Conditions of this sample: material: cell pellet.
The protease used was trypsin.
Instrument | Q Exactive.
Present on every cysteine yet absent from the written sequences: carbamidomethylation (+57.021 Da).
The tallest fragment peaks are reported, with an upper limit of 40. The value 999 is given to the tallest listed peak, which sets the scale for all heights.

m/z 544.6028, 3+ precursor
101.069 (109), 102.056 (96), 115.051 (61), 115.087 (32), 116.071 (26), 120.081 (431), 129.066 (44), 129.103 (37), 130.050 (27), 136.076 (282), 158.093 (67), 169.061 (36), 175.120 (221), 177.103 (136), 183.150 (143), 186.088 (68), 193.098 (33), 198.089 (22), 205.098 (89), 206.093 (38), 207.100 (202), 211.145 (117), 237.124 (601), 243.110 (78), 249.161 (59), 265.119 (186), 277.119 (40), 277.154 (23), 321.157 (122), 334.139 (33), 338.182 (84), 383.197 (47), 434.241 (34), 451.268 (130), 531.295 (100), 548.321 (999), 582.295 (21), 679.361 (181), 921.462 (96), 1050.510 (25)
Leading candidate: TYIGFEGGQMPLYR - 99%
Formula: C75H110N18O21S | Mass error: +3.2 ppm | Share of listed intensity explained: 87% | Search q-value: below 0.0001 | Order not shown by the fragments: T1-Y2, I3-F5, G7-Q9
Fragment ions:
immonium E 102.056
int. GG 115.051
immonium F 120.081
immonium Y 136.076
y1-NH3 158.093
y1 175.120
int. GF-CO 177.103
int. PL-CO 183.150
int. GQ 186.088
int. GF 205.098
int. PL 211.145
a2 237.124
int. GGQ 243.110
int. YI-CO 249.161
b2 265.119
int. FE 277.119
int. YI 277.154
y2-NH3 321.157
int. GFE 334.139
y2 338.182
y3-NH3 434.241
y3 451.268
y4-NH3 531.295
y4 548.321
b5 582.295
y5 679.361
y8 921.462
y9 1050.510